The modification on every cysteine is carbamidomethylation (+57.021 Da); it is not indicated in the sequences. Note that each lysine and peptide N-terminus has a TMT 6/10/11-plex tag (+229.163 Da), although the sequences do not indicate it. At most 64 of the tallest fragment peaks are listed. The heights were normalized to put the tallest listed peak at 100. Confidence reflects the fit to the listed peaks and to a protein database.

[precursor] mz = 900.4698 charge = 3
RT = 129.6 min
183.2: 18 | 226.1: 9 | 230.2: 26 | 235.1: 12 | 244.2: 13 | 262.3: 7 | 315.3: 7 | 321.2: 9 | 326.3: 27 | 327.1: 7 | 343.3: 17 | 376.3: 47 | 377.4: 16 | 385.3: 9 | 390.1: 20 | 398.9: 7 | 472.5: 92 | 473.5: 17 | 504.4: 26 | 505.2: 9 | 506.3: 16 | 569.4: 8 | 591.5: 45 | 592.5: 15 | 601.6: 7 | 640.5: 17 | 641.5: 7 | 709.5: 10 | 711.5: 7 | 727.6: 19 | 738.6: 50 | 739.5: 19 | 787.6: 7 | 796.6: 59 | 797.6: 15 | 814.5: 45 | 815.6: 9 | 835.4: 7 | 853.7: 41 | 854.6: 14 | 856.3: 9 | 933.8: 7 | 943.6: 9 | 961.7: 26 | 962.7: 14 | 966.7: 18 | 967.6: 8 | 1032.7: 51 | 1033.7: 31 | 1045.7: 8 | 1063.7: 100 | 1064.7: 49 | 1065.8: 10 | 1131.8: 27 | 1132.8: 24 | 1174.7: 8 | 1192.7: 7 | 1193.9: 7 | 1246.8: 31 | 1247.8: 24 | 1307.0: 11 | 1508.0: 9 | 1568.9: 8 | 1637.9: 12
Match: LEPASSFAVDFNEPLDFSQK (99%)
Molecular formula: C118[13C]8H189N25[15N]2O38; Precursor error: -0.7 ppm; Backbone bonds with an ion: 19 of 19; Species: Homo sapiens; Observed mass: 2698.388 Da; Residues whose order the peaks leave open: none
Fragment ions:
- 315.3: a1
- 343.3: b1
- 376.3: y1
- 377.4: y1 M+1
- 472.5: b2
- 473.5: b2 M+1
- 504.4: y2
- 505.2: y2 M+1
- 569.4: b3
- 591.5: y3
- 592.5: y3 M+1
- 640.5: b4
- 641.5: b4 M+1
- 709.5: b5-H2O
- 727.6: b5
- 738.6: y4
- 739.5: y4 M+1
- 796.6: b6-H2O
- 797.6: b6-H2O M+1
- 814.5: b6
- 815.6: b6 M+1
- 853.7: y5
- 854.6: y5 M+1
- 943.6: y14++ or b7-H2O
- 961.7: b7
- 962.7: b7 M+1
- 966.7: y6
- 967.6: y6 M+1
- 1032.7: b8
- 1033.7: b8 M+1
- 1045.7: y7-H2O
- 1063.7: y7
- 1064.7: y7 M+1
- 1131.8: b9
- 1132.8: b9 M+1
- 1192.7: y8
- 1246.8: b10
- 1247.8: b10 M+1
- 1307.0: y9
- 1508.0: b12
- 1568.9: y11

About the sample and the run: Origin (species): Homo sapiens. Proteins were proteolysed with trypsin. Run on Orbitrap Fusion, fragmented with HCD. Fragments were measured at unit resolution, so match them within 0.5 m/z.